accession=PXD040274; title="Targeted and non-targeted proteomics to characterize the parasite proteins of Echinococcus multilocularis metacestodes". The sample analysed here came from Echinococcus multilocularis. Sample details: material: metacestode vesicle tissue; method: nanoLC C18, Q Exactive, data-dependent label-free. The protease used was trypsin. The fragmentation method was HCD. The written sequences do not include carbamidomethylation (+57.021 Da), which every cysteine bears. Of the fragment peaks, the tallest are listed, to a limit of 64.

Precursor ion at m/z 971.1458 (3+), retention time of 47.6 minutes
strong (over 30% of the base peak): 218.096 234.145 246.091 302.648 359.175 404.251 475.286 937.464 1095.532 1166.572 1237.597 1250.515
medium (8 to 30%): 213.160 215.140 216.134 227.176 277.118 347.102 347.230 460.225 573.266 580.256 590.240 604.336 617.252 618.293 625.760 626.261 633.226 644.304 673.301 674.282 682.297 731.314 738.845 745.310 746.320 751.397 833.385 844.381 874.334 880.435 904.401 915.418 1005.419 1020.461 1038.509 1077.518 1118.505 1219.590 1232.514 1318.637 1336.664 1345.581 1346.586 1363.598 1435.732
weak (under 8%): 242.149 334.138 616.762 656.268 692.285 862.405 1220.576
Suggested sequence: NMITGTSQADCAILVVAAGTGEFEAGISK (99%)
Modified residues: only the fixed ones
Monoisotopic mass: 2910.4103 Da
Mass error: +1.8 ppm
Backbone bonds with an ion: 21 of 28
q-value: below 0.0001
Observed mass: 2910.416 Da
Assignments: 234.145 [y2], 347.230 [y3], 404.251 [y4], 475.286 [y5], 604.336 [y6], 751.397 [y7], 880.435 [y8], 937.464 [y9], 1038.509 [y10], 1095.532 [y11], 1166.572 [y12], 1237.597 [y13], 1336.664 [y14], 1435.732 [y15], 246.091 [b2], 359.175 [b3], 460.225 [b4], 618.293 [b6], 833.385 [b8], 1250.515 [b12], 1363.598 [b13], 216.134 [y2-H2O], 1077.518 [y11-H2O], 1219.590 [y13-H2O], 1220.576 [y13-NH3], 1232.514 [b12-H2O], 1345.581 [b13-H2O], 1346.586 [b13-NH3], 218.096 [a2], 213.160 [internal LV], 215.140 [internal IT], 227.176 [internal IL], 242.149 [internal VAA], 277.118 [internal EF], 334.138 [internal GEF], 347.102 [internal ADC]